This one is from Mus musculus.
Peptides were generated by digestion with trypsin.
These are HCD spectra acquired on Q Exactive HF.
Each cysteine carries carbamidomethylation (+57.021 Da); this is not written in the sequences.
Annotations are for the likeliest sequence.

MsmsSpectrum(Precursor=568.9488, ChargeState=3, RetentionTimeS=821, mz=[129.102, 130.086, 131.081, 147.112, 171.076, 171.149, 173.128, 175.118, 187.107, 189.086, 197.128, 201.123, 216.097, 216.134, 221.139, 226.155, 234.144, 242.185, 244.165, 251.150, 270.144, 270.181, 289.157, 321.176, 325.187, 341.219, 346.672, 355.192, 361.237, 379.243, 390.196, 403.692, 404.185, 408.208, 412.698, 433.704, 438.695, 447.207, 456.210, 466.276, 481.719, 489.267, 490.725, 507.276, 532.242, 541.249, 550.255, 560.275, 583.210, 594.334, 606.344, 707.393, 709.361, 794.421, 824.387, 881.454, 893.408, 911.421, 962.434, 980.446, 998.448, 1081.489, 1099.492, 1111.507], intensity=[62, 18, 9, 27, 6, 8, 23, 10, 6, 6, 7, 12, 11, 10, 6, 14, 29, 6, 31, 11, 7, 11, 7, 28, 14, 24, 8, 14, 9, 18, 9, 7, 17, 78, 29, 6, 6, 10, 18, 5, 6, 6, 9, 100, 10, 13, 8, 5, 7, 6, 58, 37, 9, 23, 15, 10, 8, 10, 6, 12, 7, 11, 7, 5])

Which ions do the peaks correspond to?
y1 +K 147.112
y2 +S 234.144
y3 +S 321.176
y4 +S 408.208
y5 +V 507.276
y6 +V 606.344
y7 +T 707.393
y8 +S 794.421
y9 +S 881.454
y11 +DD 1111.507
b2 +KL 242.185
b3 +H 379.243
b4 +S 466.276
b5 +Q 594.334
b6 +D 709.361
b7 +D 824.387
b7++ 412.698
b8 +S 911.421
b8++ 456.210
b9 +S 998.448
b10 +T 1099.492
b10++ 550.255
y1-H2O 129.102
y1-NH3 130.086
y2-H2O 216.134
y4-H2O 390.196
y5-H2O 489.267
b3-H2O 361.237
b5-NH3++ 289.157
b6-NH3++ 346.672
b7-H2O++ 403.692
b7-NH3++ 404.185
b8-H2O 893.408
b8-H2O++ 447.207
b9-H2O 980.446
b9-H2O++ 490.725
b10-H2O 1081.489
b10-H2O++ 541.249
int(ST-H2O) 171.076
int(TV-CO) 173.128
int(VS) 187.107
int(ST) 189.086
int(TV) 201.123
int(SQ) 216.097
int(LH) 251.150

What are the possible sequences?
{"KLHSQDDSSTVVSSSK": 0.99}

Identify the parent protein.
Bromodomain PHD finger transcription factor (Bptf, A2A654), residues 1363 to 1378.

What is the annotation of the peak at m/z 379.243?
What appears at m/z 379.243 is b3, namely the first 3 residues (KLH), charge 1+.